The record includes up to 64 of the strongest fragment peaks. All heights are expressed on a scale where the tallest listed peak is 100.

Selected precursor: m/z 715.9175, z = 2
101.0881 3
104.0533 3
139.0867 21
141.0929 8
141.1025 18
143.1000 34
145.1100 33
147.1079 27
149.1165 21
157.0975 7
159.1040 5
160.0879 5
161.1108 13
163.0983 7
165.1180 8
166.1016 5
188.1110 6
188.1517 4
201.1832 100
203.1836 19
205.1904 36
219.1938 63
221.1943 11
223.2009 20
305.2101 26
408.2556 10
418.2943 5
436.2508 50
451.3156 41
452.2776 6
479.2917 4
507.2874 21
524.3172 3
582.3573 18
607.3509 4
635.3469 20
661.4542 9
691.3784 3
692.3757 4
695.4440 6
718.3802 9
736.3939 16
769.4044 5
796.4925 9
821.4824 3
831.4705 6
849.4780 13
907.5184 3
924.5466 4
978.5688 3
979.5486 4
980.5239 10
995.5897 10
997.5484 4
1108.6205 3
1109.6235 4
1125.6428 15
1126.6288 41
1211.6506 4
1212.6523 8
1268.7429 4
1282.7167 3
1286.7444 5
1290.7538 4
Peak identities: y1 +K[+304.2054] 451.3156, y2 +M 582.3573, y3 +I 695.4440, y4 +T 796.4925, y5 +Q 924.5466, y6 +A 995.5897, b1 +[+304.2054]-M 436.2508, b2 +A 507.2874, b3 +Q 635.3469, b4 +T 736.3939, b5 +I 849.4780, b6 +M 980.5239, y5-NH3 907.5184, y6-NH3 978.5688, b4-H2O 718.3802, b5-H2O 831.4705, a1 408.2556, a2 479.2917, a3 607.3509, a5 821.4824, M immonium 104.0533, whole tag 305.2101
Match: [+304.2054]-MAQTIMK[+304.2054], 99%
PTMs: an iTRAQ 8-plex tag on the N-terminus and an iTRAQ 8-plex tag on K7
Formula: C48[13C]14H111N15[15N]2O16S2
Error: -2.9 ppm
Share of listed intensity explained: 32%
Cleavages seen: 6 of 6
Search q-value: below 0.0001

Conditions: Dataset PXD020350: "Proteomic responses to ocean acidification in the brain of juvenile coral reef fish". Sampled organism(s): Acanthochromis polyacanthus. Experimental condition: material: whole brain; time: juvenile, 5 weeks old; extract: protein, tryptic peptides, SCX fractionated; mixed channels: control and elevated CO2 (short-term, long-term, inter-generational) for sensitive and tolerant parental phenotypes. The proteins were cleaved with trypsin. The experiment used Q Exactive HF as its mass spectrometer.